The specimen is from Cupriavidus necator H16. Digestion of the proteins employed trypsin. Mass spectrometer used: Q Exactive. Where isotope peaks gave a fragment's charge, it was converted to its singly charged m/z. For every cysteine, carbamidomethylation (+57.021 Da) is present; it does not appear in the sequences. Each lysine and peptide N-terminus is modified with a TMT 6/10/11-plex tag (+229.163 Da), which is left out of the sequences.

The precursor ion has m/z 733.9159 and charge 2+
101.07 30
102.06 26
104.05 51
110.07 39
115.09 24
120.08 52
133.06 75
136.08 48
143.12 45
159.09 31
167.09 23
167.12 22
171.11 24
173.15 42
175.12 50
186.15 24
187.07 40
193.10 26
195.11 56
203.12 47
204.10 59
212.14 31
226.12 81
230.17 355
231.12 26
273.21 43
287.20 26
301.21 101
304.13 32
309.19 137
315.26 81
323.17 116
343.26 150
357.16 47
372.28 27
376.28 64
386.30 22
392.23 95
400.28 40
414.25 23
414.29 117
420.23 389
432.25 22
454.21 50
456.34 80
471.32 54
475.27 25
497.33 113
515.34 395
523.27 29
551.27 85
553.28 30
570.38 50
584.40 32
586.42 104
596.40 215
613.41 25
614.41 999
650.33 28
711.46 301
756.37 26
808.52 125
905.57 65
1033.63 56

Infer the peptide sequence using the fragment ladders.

The precursor sits at m/z 733.9159 with charge 2+, so the neutral mass is 1465.817 Da.

y series | from C-terminus | start H2O + H+ (19.018):
y1 133.06: +114.04 = N
y2 204.10: +71.04 = A
y ion 756.37: +552.27 = a stretch that the mass alone does not identify
Intact peptide (MH+) less the final y ion: 710.45 = a stretch that the mass alone does not identify

Series: b; read from: N-terminus; start: a proton (1.007):
b1 301.21: +300.20 = A with the terminal +229.16
b2 414.29: +113.08 = L/I
b3 515.34: +101.05 = T
b4 614.41: +99.07 = V
b5 711.46: +97.05 = P
b6 808.52: +97.06 = P
b7 905.57: +97.05 = P
b8 1033.63: +128.06 = Q

Across the two ladders, b 1033.63 to the complement of y 204.10: 230.10 = possibly E + T, or M + V

These steps get as far as ALTVPPPQ(230.10 Da)AN, leaving the gaps open. Each L may be isoleucine.

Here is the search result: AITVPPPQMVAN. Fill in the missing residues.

MV accounts for the 230.10 gap (calc. 230.109).
Calculated mass 1465.817 Da; observed 1465.817 Da.

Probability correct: 0.99
Ion assignments:
y1	133.06
y2	204.10
y7	756.37
b1	301.21
b2	414.29
b3	515.34
b4	614.41
b5	711.46
b6	808.52
b7	905.57
b8	1033.63
y2-NH3	187.07
b3-H2O	497.33
b4-H2O	596.40
a1	273.21
a2	386.30
a4	586.42
internal-VA-CO	143.12
internal-PP-CO	167.12
internal-VA	171.11
internal-PP	195.11
internal-MV-CO	203.12
internal-PQ	226.12
internal-MV	231.12
internal-PPQ	323.17
internal-PQM	357.16
internal-PPPQ	420.23
internal-PPQM	454.21
internal-PPPQM	551.27
internal-PPQMV	553.28
internal-PPPQMV	650.33
immonium Q	101.07
immonium M	104.05
cleaved tag	230.17